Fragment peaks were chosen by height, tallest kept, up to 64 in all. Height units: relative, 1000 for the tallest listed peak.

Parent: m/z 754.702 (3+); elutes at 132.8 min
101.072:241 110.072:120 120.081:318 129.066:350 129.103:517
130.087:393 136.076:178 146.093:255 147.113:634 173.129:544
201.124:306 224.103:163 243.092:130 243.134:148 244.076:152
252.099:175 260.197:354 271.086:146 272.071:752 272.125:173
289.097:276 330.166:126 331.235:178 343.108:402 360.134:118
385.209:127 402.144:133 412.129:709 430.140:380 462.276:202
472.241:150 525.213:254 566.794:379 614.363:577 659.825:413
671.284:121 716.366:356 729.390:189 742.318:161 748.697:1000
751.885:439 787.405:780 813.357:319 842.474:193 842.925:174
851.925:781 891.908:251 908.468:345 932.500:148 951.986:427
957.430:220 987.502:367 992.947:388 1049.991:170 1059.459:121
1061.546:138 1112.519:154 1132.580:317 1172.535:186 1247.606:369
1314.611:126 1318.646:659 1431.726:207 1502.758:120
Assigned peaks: {"101.072": "a(1)", "129.103": "y(1)-H2O", "130.087": "y(1)-NH3", "147.113": "y(1)", "173.129": "internal SL-CO", "201.124": "internal SL", "243.134": "internal LQ[Deamidated]", "260.197": "y(2)", "271.086": "b(2)-H2O", "272.071": "b(2)-NH3", "272.125": "internal Q[Deamidated]AA", "289.097": "b(2)", "330.166": "internal SLQ[Deamidated]", "331.235": "y(3)", "343.108": "b(3)-NH3", "360.134": "b(3)", "385.209": "internal LQ[Deamidated]AA", "430.140": "b(4)-NH3", "462.276": "y(4)", "566.794": "y(10)^2+", "659.825": "y(12)^2+", "671.284": "b(6)-H2O", "716.366": "y(13)^2+", "742.318": "b(7)-H2O", "748.697": "precursor-H2O^3+", "751.885": "y(14)^2+", "787.405": "y(15)^2+", "813.357": "b(8)-H2O", "842.925": "y(16)-H2O^2+", "851.925": "y(16)^2+", "891.908": "b(17)-H2O^2+", "908.468": "y(17)^2+", "932.500": "y(8)", "951.986": "y(18)^2+", "957.430": "b(18)-H2O^2+", "987.502": "y(19)^2+", "992.947": "b(19)-H2O^2+", "1049.991": "b(20)-NH3^2+", "1061.546": "y(9)", "1132.580": "y(10)", "1247.606": "y(11)", "1318.646": "y(12)", "1431.726": "y(13)", "1502.758": "y(14)"}
Putative IDs:
* QC[Carbamidomethyl]ASLQ[Deamidated]AAIADAEQRGEMALK (0.99)
Mods: carbamidomethylation on C2 and deamidation on Q6; Theoretical neutral mass: 2261.0780 Da; Cleavages seen: 16 of 20; From protein: Keratin, type II cytoskeletal 6C (KRT6C, P48668); Position in protein: 401-421; Protein's organism: Homo sapiens; Precursor neutral mass: 2261.084 Da; Residues the ladder does not order: Q1-C2, Q14-E17

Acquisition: Source species: Homo sapiens. The sample: material: stimulated saliva; extract: LysC and trypsin digest; method: nano-LC C18 reversed phase, Q Exactive HF, top12 DDA HCD. The peptides come from proteins digested with trypsin. Peptides were fragmented with HCD.